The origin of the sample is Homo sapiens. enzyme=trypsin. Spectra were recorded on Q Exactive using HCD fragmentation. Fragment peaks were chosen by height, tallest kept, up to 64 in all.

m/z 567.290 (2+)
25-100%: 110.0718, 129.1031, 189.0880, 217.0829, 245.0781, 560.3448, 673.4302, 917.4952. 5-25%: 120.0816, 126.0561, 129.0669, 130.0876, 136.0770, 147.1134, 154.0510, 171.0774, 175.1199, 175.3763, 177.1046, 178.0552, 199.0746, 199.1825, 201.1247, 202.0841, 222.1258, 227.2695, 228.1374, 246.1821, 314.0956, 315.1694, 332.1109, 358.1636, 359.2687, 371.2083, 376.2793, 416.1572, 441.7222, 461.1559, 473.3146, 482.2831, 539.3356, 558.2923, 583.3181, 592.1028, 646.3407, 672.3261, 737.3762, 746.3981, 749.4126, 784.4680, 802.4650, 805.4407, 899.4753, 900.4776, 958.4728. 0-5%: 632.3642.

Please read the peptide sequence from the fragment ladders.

Precursor m/z 567.290 at 2+ works out to 1132.565 Da neutral mass.

The y-ion series, read from the C-terminus, with a start of 19.018 (water plus a proton):
y1 147.1134: +128.0956 = K
y2 246.1821: +99.0687 = V
y3 359.2687: +113.0866 = L/I
y4 473.3146: +114.0459 = N
y5 560.3448: +87.0302 = S
y6 673.4302: +113.0854 = L/I
y7 802.4650: +129.0348 = E
y8 917.4952: +115.0302 = D
Between the last y ion and the whole peptide (MH+): 216.08 = a gap that fits D + T, or E + S (order open)

Take a proton (1.007) as the start and read the b series from the N-terminus:
b2 217.0829: +216.0756 = a gap that fits D + T, or E + S (order open)
b3 332.1109: +115.0280 = D
b4 461.1559: +129.0450 = E

The steps fix {216.0756}DELSNLVK, where a mass stands for residues that they leave open. Leu and Ile weigh the same, so both are written L.

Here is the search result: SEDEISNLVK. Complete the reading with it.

216.0756: SE, 216.075 by calculation
Peptide mass: 1132.561 Da (calculated).

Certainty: 0.99
What each peak is: [(189.0880, "a2+"), (917.4952, "y8+"), (217.0829, "b2+"), (560.3448, "y5+"), (673.4302, "y6+"), (129.1031, "y1-H2O+"), (245.0781, "internal-ED"), (147.1134, "y1+"), (130.0876, "y1-NH3+"), (802.4650, "y7+"), (332.1109, "b3+"), (315.1694, "internal-ISN"), (246.1821, "y2+"), (359.2687, "y3+"), (473.3146, "y4+"), (558.2923, "prec-H2O++"), (461.1559, "b4+"), (202.0841, "internal-SN"), (900.4776, "y8-NH3+"), (201.1247, "internal-IS"), (784.4680, "y7-H2O+"), (358.1636, "internal-DEI"), (899.4753, "y8-H2O+"), (228.1374, "internal-NL"), (199.0746, "b2-H2O+"), (314.0956, "b3-H2O+")]